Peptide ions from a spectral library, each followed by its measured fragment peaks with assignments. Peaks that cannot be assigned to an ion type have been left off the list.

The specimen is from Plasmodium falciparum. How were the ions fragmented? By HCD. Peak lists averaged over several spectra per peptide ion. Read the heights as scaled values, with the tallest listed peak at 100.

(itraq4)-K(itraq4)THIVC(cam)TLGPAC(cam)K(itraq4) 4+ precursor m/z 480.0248
110.072 -> I=10 imm. H
127.087 -> I=27 internal GP-CO
133.043 -> I=14 imm. C(cam)
141.103 -> I=13 internal PA-CO
145.108 -> I=16 tag ion
155.082 -> I=19 internal GP
169.098 -> I=9 internal PA
226.118 -> I=9 internal GPA
291.215 -> I=58 y1
310.172 -> I=33 y4²⁺
319.206 -> I=3 b3-H2O²⁺
328.211 -> I=100 b3²⁺
338.683 -> I=6 y5²⁺
384.753 -> I=90 b4²⁺
434.219 -> I=6 y2-NH3
434.287 -> I=73 b5²⁺
451.247 -> I=89 y2
514.303 -> I=22 b6²⁺
522.284 -> I=74 y3
555.821 -> I=26 b7-H2O²⁺
564.827 -> I=7 b7²⁺
619.338 -> I=26 y4
627.420 -> I=6 a3
655.415 -> I=37 b3
676.359 -> I=31 y5
740.503 -> I=5 a4
768.500 -> I=11 b4
867.568 -> I=7 b5
Match confidence: near certain

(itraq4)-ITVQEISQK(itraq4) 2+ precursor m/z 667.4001
101.071 -> I=4 imm. Q
145.109 -> I=100 tag ion
173.129 -> I=5 internal TV-CO
201.124 -> I=4 internal TV
216.099 -> I=3 internal SQ
228.135 -> I=5 internal VQ
230.115 -> I=5 internal QE-CO
230.199 -> I=19 a1
258.110 -> I=7 internal QE
258.194 -> I=27 b1
291.216 -> I=83 y1
329.184 -> I=4 internal TVQ
341.235 -> I=8 b2-H2O
357.179 -> I=4 internal VQE
359.243 -> I=27 b2
401.266 -> I=6 y2-H2O
402.248 -> I=12 y2-NH3
419.276 -> I=15 y2
430.317 -> I=10 a3
440.302 -> I=11 b3-H2O
458.228 -> I=6 internal TVQE
458.312 -> I=23 b3
488.298 -> I=4 y3-H2O
506.308 -> I=58 y3
586.372 -> I=16 b4
619.393 -> I=26 y4
658.401 -> I=7 precursor-H2O²⁺
658.896 -> I=7 precursor-NH3²⁺
715.417 -> I=21 b5
730.429 -> I=5 y5-H2O
748.437 -> I=18 y5
828.504 -> I=4 b6
858.484 -> I=5 y6-H2O
859.471 -> I=15 y6-NH3
876.497 -> I=21 y6
975.565 -> I=12 y7
1059.593 -> I=4 y8-NH3
1076.613 -> I=24 y8
Match confidence: near certain

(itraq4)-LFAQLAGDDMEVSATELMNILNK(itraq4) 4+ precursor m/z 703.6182
145.108 -> I=9 tag ion
187.108 -> I=7 internal VS
200.140 -> I=9 internal NI-CO
201.124 -> I=9 internal EV-CO
215.139 -> I=5 internal EL-CO
219.080 -> I=7 internal DM-CO
228.135 -> I=8 internal NI
229.119 -> I=6 internal EV
231.098 -> I=12 internal TE
243.134 -> I=7 internal EL
244.093 -> I=7 internal AGD
246.091 -> I=8 internal MN
247.075 -> I=7 internal DM
258.194 -> I=8 b1
261.091 -> I=12 internal ME
288.083 -> I=16 internal GDD
291.216 -> I=50 y1
344.182 -> I=6 internal TEL
359.120 -> I=14 internal AGDD
359.174 -> I=7 internal LMN
376.118 -> I=7 internal DME
388.232 -> I=11 y2-NH3
389.167 -> I=5 internal SATE
405.259 -> I=73 b2
476.300 -> I=34 b3
518.343 -> I=80 y3
519.340 -> I=25 y3 M+1
576.364 -> I=11 a4
604.359 -> I=100 b4
631.427 -> I=19 y4
717.443 -> I=57 b5
728.444 -> I=5 y5-NH3
745.470 -> I=26 y5
788.481 -> I=28 b6
845.500 -> I=6 b7
859.484 -> I=5 y6-NH3
876.510 -> I=22 y6
960.531 -> I=8 b8
989.593 -> I=10 y7
1075.555 -> I=35 b9
1206.596 -> I=6 b10
1335.637 -> I=10 b11
Match confidence: near certain

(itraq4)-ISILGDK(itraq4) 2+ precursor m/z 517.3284
145.109 -> I=50 tag ion
230.198 -> I=7 a1
258.194 -> I=8 b1
291.215 -> I=100 y1
327.215 -> I=3 b2-H2O
345.226 -> I=10 b2
406.243 -> I=5 y2
430.316 -> I=5 a3
440.300 -> I=4 b3-H2O
458.311 -> I=8 b3
463.265 -> I=20 y3
576.349 -> I=17 y4
689.433 -> I=3 y5
776.466 -> I=10 y6
Match confidence: near certain